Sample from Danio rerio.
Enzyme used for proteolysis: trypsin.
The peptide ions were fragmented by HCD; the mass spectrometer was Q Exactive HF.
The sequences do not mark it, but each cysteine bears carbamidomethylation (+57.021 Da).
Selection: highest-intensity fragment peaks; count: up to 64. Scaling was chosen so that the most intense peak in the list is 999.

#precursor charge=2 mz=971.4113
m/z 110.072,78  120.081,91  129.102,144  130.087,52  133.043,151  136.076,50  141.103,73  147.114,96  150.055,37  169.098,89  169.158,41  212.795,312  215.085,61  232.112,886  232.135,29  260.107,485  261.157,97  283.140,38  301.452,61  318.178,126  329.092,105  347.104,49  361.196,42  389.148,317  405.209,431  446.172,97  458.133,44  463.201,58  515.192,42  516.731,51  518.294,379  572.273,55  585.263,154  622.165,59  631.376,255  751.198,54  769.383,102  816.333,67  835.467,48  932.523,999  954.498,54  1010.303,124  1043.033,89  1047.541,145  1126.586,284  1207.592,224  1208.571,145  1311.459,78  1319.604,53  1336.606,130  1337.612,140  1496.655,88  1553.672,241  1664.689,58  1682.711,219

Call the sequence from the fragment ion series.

The precursor m/z of 971.4113 at charge 2+ translates to a neutral mass of 1940.808 Da.

For the y series, read from the C-terminus and start from water plus a proton (19.018):
y1 147.114: +128.096 = K
y2 261.157: +114.043 = N
y3 318.178: +57.021 = G
y4 405.209: +87.031 = S
y5 518.294: +113.085 = L/I
y6 631.376: +113.082 = L/I
y8 835.467: +204.091 = a gap that may be F + G (this step gives no order)
y9 932.523: +97.056 = P
y10 1047.541: +115.018 = D
y12 1336.606: +289.065 = a gap that may be C(+57.02) + E (this step gives no order)
y13 1496.655: +160.049 = C(+57.02)
y14 1553.672: +57.017 = G
y15 1682.711: +129.039 = E
Remainder from the last y ion to MH+: 259.10 = a gap that may be C(+57.02) + V, or M + Q (this step gives no order)

b series read N-terminus first; origin at a proton (1.007):
b2 260.107: +259.100 = a gap that may be C(+57.02) + V, or M + Q (this step gives no order)
b3 389.148: +129.041 = E
b4 446.172: +57.024 = G
b 1010.303: +564.131 = residues not identified by this step
b 1311.459: +301.156 = residues not identified by this step

Putting the steps together: [gap 259.100]EGC[gap 289.065]DP[gap 204.091]LLSGNK. This is not a full sequence. L is written for L/I.

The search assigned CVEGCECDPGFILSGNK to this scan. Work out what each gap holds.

Gap 259.100 -> C[Carbamidomethyl]V (259.099)
Gap 289.065 -> EC[Carbamidomethyl] (289.073)
Gap 204.091 -> GF (204.090)
The whole peptide comes to 1940.807 Da, against 1940.808 measured.

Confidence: high, 99%
Peak labels: [(120.081, "immonium F"), (129.102, "y1-H2O"), (130.087, "y1-NH3"), (133.043, "a1"), (147.114, "y1"), (232.112, "a2"), (260.107, "b2"), (261.157, "y2"), (318.178, "y3"), (329.092, "EGC-H2O internal"), (347.104, "EGC internal"), (389.148, "b3"), (405.209, "y4"), (446.172, "b4"), (518.294, "y5"), (631.376, "y6"), (835.467, "y8"), (932.523, "y9"), (1010.303, "b8"), (1047.541, "y10"), (1207.592, "y11"), (1311.459, "b11"), (1319.604, "y12-NH3"), (1336.606, "y12"), (1337.612, "y12 M+1"), (1496.655, "y13"), (1553.672, "y14"), (1664.689, "y15-H2O"), (1682.711, "y15")]